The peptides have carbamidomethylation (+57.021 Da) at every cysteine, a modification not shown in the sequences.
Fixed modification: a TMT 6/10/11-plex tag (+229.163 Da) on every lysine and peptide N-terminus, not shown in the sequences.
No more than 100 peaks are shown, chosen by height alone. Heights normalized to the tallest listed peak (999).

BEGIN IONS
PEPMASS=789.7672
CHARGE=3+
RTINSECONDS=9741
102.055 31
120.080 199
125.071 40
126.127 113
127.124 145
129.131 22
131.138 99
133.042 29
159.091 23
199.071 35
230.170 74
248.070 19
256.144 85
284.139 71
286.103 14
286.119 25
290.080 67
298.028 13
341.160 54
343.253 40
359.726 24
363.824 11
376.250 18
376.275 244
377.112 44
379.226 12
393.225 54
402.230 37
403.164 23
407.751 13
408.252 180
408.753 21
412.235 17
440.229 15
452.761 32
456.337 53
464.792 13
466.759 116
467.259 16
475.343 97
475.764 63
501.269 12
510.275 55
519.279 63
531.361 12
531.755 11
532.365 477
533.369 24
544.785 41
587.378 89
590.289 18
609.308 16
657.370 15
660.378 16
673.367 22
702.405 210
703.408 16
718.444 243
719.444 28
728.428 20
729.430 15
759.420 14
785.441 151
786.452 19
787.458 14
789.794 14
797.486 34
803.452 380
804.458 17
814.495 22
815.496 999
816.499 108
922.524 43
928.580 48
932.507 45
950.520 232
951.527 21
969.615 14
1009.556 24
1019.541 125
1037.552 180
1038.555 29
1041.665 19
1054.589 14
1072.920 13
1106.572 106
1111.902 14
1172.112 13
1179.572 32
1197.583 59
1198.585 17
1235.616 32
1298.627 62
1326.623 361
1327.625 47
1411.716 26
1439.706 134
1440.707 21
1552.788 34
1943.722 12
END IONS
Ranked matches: {"LLMDTFSCELLPWGVK": "very strong"}
Modified residues: only the fixed ones | Chemical formula: C104[13C]8H177N21[15N]2O28S2 | Theoretical neutral mass: 2366.2784 Da | Precursor mass error: +0.6 ppm | Bond coverage: 15 of 15 | Precursor neutral mass: 2366.280 Da | Termini: one end was not made by the enzyme | Residues whose order the peaks leave open: none
Fragment annotation:
376.28,y1 +K
475.34,y2 +V
532.37,y3 +G
718.44,y4 +W
359.73,y4++
815.50,y5 +P
408.25,y5++
928.58,y6 +L
464.79,y6++
1041.67,y7 +L
343.25,b1 +L
456.34,b2 +L
587.38,b3 +M
702.41,b4 +D
803.45,b5 +T
950.52,b6 +F
1037.55,b7 +S
1197.58,b8 +C
1326.62,b9 +E
1439.71,b10 +L
1552.79,b11 +L
785.44,b5-H2O
932.51,b6-H2O
1019.54,b7-H2O
1179.57,b8-H2O
922.52,a6
1009.56,a7
1298.63,a9
1411.72,a10
248.07,internal-SC
256.14,internal-PW-CO
284.14,internal-PW
290.08,internal-CE
341.16,internal-PWG
377.11,internal-SCE
403.16,internal-CEL
440.23,internal-PWGV
102.06,immonium E
120.08,immonium F
133.04,immonium C(cam)
159.09,immonium W
230.17,intact tag
126.13,reporter ion
127.12,reporter ion
129.13,reporter ion
131.14,reporter ion
408.75,y5++ isotope
533.37,y3 isotope
703.41,b4 isotope
719.44,y4 isotope
786.45,b5-H2O isotope
787.46,b5-H2O 2nd isotope
804.46,b5 isotope
816.50,y5 isotope
951.53,b6 isotope
1038.56,b7 isotope
1198.59,b8 isotope
1327.63,b9 isotope
1440.71,b10 isotope

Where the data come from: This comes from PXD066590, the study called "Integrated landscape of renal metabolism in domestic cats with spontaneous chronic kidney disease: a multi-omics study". The sample was prepared from Felis catus. Proteins were cut into peptides with trypsin. For these measurements the instrument was Orbitrap Fusion Lumos.